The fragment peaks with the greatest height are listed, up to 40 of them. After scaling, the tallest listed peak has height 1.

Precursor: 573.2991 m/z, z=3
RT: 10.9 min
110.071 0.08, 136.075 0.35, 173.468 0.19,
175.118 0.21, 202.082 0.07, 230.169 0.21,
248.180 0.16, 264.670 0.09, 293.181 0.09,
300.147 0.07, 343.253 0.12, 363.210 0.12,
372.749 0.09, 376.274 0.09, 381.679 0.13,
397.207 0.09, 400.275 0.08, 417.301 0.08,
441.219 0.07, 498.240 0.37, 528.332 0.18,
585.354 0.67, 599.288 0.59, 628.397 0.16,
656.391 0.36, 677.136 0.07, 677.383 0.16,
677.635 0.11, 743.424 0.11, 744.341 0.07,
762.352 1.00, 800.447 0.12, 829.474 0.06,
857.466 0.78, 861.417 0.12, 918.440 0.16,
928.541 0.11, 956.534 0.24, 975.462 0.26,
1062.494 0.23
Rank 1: (+229.16)-IGQGASGGVYTGHER
Match confidence: almost certain
PTMs: a TMT 6/10/11-plex tag on the N-terminus; Molecular formula: C70[13C]4H117N22[15N]O24; Precursor error: +0.5 ppm; Explained intensity: 84%; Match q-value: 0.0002; From protein: non-specific serine/threonine protein kinase (CTHT_0044110, G0S907); Protein positions: 762-776; Organism: Chaetomium thermophilum; Precursor neutral mass: 1716.875 Da
Labelled peaks:
y1 175.118
y3 441.219
y4 498.240
y5 599.288
y5++ 300.147
y6 762.352
y6++ 381.679
y7 861.417
y8 918.440
y9 975.462
y10 1062.494
b1 343.253
b2 400.275
b3 528.332
b4 585.354
b5 656.391
b6 743.424
b7 800.447
b8 857.466
b9 956.534
y6-H2O 744.341
a5 628.397
a8 829.474
a9 928.541
SGG internal 202.082
imm H 110.071
imm Y 136.075
cleaved tag 230.169

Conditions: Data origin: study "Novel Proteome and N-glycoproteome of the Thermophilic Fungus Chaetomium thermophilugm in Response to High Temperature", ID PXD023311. The biological material was derived from Thermochaetoides thermophila. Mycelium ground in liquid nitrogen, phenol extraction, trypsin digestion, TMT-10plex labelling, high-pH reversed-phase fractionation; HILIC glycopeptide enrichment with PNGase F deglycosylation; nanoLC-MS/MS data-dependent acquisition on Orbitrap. Sample conditions: strain: CGMCC 3.17990; material: mycelium; medium: CCM medium; time: 3 days growth; temperature: 30, 50 and 55 °C mixed in one TMT set; fraction: 3. The proteins were cleaved with trypsin. Acquired on Q Exactive Plus with HCD.